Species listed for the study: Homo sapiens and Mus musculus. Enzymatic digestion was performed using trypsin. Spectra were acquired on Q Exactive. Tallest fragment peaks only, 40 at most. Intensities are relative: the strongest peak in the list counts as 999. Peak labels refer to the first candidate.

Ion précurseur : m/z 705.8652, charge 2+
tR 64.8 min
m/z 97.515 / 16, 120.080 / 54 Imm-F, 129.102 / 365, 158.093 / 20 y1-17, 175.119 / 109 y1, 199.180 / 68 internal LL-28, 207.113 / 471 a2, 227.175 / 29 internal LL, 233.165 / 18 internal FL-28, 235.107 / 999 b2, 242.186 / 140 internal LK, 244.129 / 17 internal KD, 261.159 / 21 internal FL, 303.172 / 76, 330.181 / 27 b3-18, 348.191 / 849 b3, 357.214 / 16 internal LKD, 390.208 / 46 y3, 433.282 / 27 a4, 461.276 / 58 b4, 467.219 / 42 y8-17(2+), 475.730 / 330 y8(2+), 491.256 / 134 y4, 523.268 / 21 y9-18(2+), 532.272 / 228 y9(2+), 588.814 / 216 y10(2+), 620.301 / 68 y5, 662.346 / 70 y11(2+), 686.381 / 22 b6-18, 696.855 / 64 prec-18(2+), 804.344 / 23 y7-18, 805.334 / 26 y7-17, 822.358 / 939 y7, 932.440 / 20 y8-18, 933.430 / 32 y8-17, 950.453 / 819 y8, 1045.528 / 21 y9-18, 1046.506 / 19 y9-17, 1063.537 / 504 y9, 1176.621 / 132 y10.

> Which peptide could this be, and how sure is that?
SFLLKDSETSQR
ID confidence: confident

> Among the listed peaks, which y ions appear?
y1, y3, y4, y5, y7, y8, y9, y10 and y11.

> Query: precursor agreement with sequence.
The m/z should be 705.8648 in theory, so the error is +0.6 ppm.

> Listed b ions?
b2, b3 and b4.

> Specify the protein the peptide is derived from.
Serine hydroxymethyltransferase, mitochondrial (SHMT2, P34897, Homo sapiens), residues 470 to 481.